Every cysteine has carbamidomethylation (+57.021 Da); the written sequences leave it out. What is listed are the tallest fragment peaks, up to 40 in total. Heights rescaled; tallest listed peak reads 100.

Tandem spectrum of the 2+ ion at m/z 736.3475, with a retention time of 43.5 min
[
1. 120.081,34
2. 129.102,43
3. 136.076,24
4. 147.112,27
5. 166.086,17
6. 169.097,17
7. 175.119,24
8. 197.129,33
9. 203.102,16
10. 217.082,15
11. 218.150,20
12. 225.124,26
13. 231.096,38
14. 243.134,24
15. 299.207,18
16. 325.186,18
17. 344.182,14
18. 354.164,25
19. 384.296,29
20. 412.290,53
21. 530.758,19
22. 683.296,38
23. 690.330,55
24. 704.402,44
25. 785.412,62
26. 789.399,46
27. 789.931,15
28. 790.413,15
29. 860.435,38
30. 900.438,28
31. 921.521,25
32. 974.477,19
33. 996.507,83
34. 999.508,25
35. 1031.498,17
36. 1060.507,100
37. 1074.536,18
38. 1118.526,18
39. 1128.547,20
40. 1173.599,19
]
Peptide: [Gln->pyro-Glu]-QLESGNAVDDELAK
Estimated confidence: high, 99%
Chemical formula: C61H98N16O26 | Calculated mass: 1470.6838 Da | Precursor mass error: -2.3 ppm | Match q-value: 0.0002 | Order taken from the database: Q1-L2, D9-L12
Identified fragments: 129.102 (y1-H2O), 147.112 (y1), 197.129 (a2), 218.150 (y2), 225.124 (b2), 354.164 (b3), 683.296 (b7), 690.330 (y6), 789.399 (y7), 860.435 (y8), 974.477 (y9), 1031.498 (y10), 1118.526 (y11)

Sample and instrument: Proteins were subjected to digestion with trypsin. Fragmentation technique: HCD.